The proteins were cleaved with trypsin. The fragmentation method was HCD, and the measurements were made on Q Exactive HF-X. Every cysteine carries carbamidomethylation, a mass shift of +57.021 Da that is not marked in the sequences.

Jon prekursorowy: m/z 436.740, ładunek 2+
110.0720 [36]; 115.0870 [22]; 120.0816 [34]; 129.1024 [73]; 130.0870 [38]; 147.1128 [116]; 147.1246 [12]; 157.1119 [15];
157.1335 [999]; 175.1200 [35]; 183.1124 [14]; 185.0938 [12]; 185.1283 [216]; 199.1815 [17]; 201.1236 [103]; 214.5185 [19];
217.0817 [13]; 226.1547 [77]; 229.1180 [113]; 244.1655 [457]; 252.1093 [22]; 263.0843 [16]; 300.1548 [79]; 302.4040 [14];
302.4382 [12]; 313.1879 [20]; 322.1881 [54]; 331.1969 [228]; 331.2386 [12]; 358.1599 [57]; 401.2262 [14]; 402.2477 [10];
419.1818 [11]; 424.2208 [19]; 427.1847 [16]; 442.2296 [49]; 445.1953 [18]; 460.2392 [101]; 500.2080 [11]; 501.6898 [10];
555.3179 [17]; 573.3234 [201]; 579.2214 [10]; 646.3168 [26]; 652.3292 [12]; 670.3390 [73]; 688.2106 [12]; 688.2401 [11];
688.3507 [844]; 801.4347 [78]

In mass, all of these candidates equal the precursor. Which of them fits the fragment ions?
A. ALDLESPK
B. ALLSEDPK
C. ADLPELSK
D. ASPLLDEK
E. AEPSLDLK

ALDLESPK, option A.

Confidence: 99%
Peaks accounted for: 157.1335 is a2+; 688.3507 is y6+; 244.1655 is y2+; 331.1969 is y3+; 185.1283 is b2+; 573.3234 is y5+; 147.1128 is y1+; 229.1180 is int. LD; 201.1236 is int. LD-CO; 460.2392 is y4+; 300.1548 is b3+; 801.4347 is y7+; 226.1547 is y2-H2O+; 129.1024 is y1-H2O+; 670.3390 is y6-H2O+; 358.1599 is int. DLE; 442.2296 is y4-H2O+; 130.0870 is y1-NH3+; 313.1879 is y3-H2O+; 445.1953 is int. DLES; 555.3179 is y5-H2O+; 217.0817 is int. ES; 185.0938 is int. SP